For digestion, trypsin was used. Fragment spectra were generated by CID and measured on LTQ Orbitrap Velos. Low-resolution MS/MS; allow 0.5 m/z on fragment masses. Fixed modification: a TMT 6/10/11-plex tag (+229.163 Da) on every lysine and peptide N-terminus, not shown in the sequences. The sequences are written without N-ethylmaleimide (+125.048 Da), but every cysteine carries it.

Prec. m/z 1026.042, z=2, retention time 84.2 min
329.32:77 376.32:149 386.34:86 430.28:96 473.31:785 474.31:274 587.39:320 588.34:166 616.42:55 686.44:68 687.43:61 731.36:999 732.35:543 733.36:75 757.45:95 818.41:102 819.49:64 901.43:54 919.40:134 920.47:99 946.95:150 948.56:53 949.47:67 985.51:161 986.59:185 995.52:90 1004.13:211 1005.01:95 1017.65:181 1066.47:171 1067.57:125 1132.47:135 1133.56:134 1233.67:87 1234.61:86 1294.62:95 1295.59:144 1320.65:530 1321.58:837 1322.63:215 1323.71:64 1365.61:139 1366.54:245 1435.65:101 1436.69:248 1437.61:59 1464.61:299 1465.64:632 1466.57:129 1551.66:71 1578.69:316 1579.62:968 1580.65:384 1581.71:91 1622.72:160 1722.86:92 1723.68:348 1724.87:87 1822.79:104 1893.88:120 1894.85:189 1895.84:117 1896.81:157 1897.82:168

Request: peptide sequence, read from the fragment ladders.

Precursor m/z 1026.042 at 2+ works out to 2050.069 Da neutral mass.

y ladder, starting at 19.018 for water plus a proton, read from the C-terminus:
y1 376.32: +357.30 = K(+229.16)
y2 473.31: +96.99 = P
y3 587.39: +114.08 = N
y4 686.44: +99.05 = V
y5 757.45: +71.01 = A
y6 985.51: +228.06 = C(+125.05)
y7 1132.47: +146.96 = F
y8 1233.67: +101.20 = T
y9 1320.65: +86.98 = S
y10 1435.65: +115.00 = D
y12 1722.86: +287.21 = possibly M + R, or T + W
Difference between MH+ and the last y ion: 328.22 = V with the terminal +229.16

The b series goes from the N-terminus, and its starting value is a proton (1.007):
b1 329.32: +328.31 = V with the terminal +229.16
b2 430.28: +100.96 = T
b3 616.42: +186.14 = W
b4 731.36: +114.94 = D
b5 818.41: +87.05 = S
b6 919.40: +100.99 = T
b7 1066.47: +147.07 = F
b8 1294.62: +228.15 = C(+125.05)
b9 1365.61: +70.99 = A
b10 1464.61: +99.00 = V
b11 1578.69: +114.08 = N
(MH+ - H2O) less the final b ion: 454.38 = possibly K(+229.16) + P

VTWDSTFCAVNPK, calculated mass 2050.060 Da, is the peptide that was matched.

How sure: confident, 99%
Identified fragments:
| m/z | ion |
|---|---|
| 329.32 | b1 |
| 376.32 | y1 |
| 430.28 | b2 |
| 473.31 | y2 |
| 474.31 | y2 M+1 |
| 587.39 | y3 |
| 616.42 | b3 |
| 686.44 | y4 |
| 731.36 | b4 |
| 732.35 | b4 M+1 |
| 757.45 | y5 |
| 818.41 | b5 |
| 819.49 | b5 M+1 |
| 901.43 | b6-H2O |
| 919.40 | b6 |
| 920.47 | b6 M+1 |
| 985.51 | y6 |
| 1066.47 | b7 |
| 1067.57 | b7 M+1 |
| 1132.47 | y7 |
| 1233.67 | y8 |
| 1294.62 | b8 |
| 1320.65 | y9 |
| 1365.61 | b9 |
| 1435.65 | y10 |
| 1436.69 | a10 |
| 1464.61 | b10 |
| 1578.69 | b11 |
| 1722.86 | y12 |